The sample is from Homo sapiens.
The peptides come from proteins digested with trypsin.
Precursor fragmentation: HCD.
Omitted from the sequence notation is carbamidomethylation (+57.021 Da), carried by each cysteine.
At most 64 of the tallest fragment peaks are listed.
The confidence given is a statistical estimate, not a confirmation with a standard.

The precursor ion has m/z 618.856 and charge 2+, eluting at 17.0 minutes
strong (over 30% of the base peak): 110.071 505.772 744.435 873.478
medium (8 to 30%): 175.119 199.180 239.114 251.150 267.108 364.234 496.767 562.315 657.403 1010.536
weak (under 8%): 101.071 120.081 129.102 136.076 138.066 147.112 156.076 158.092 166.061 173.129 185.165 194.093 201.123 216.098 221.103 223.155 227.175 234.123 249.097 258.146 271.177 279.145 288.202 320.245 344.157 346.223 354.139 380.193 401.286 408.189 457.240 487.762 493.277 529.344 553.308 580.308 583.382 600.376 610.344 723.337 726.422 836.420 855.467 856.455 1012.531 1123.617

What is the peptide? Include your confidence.
IIHESGAQILR (0.99)

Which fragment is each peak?
101.071 -> imm(Q), 110.071 -> imm(H), 158.092 -> y1-NH3+, 175.119 -> y1+, 199.180 -> a2+, 216.098 -> SGA internal, 223.155 -> IH-CO internal, 227.175 -> b2+, 239.114 -> HE-CO internal, 249.097 -> HE-H2O internal, 251.150 -> IH internal, 267.108 -> HE internal, 271.177 -> y2-NH3+, 288.202 -> y2+, 344.157 -> SGAQ internal, 346.223 -> b3-H2O+, 354.139 -> HES internal, 364.234 -> b3+, 380.193 -> IHE internal, 401.286 -> y3+, 493.277 -> b4+, 496.767 -> y9-H2O++, 505.772 -> y9++, 529.344 -> y4+, 553.308 -> y10-H2O++, 562.315 -> y10++, 580.308 -> b5+, 600.376 -> y5+, 610.344 -> prec-NH3++, 657.403 -> y6+, 726.422 -> y7-H2O+, 744.435 -> y7+, 836.420 -> b8+, 855.467 -> y8-H2O+, 856.455 -> y8-NH3+, 873.478 -> y8+, 1010.536 -> y9+, 1123.617 -> y10+